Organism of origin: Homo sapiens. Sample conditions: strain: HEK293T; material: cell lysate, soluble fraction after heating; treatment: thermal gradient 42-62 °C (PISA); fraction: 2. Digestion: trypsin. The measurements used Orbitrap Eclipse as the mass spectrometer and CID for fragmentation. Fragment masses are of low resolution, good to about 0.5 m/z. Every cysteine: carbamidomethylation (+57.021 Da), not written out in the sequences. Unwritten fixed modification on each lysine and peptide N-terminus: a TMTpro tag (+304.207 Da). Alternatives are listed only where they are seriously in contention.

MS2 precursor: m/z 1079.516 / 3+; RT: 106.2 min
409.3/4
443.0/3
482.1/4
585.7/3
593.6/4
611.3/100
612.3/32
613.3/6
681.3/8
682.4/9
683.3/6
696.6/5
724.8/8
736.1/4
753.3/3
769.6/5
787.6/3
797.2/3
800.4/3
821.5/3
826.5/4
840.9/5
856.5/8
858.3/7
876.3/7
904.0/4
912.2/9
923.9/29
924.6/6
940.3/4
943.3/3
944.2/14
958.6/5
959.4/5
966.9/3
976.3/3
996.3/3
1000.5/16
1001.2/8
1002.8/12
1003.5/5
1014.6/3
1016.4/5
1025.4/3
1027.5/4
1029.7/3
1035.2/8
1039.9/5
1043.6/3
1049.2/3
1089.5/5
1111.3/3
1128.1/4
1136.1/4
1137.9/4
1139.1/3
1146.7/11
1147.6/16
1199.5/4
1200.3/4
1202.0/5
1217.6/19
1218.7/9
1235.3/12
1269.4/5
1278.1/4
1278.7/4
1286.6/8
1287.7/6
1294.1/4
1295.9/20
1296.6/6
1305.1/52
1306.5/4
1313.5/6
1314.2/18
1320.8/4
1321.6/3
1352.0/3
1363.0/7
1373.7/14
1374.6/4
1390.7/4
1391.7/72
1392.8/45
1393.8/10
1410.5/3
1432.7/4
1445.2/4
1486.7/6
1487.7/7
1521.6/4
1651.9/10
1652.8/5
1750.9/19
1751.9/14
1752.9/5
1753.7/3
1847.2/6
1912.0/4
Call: DNFGSSSFSSAPYVSNDGLGSSSAPPLER
Confidence in the match: firm, 99%
Monoisotopic mass: 3235.5230 Da | Bonds covered: 13 of 28 | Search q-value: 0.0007 | From protein: Cyclin-dependent kinase 13 (CDK13, Q14004) | Taxon: Homo sapiens | Precursor neutral mass: 3235.526 Da | Stretches of unproven order: D1-F3, G4-F8, P12-Y13, S15-L19, P25-R29
Assignments: 611.3 (y5); 612.3 (y5 13C); 681.3 (b3); 682.4 (y6); 769.6 (y7); 856.5 (y8); 923.9 (y18++); 1000.5 (y10); 1002.8 (y20++); 1146.7 (b8); 1147.6 (b20++); 1320.8 (b10); 1321.6 (b10 13C); 1373.7 (b11-H2O); 1391.7 (b11); 1392.8 (b11 13C); 1486.7 (y15); 1487.7 (y15 13C); 1651.9 (b13); 1652.8 (b13 13C); 1750.9 (b14); 1751.9 (b14 13C)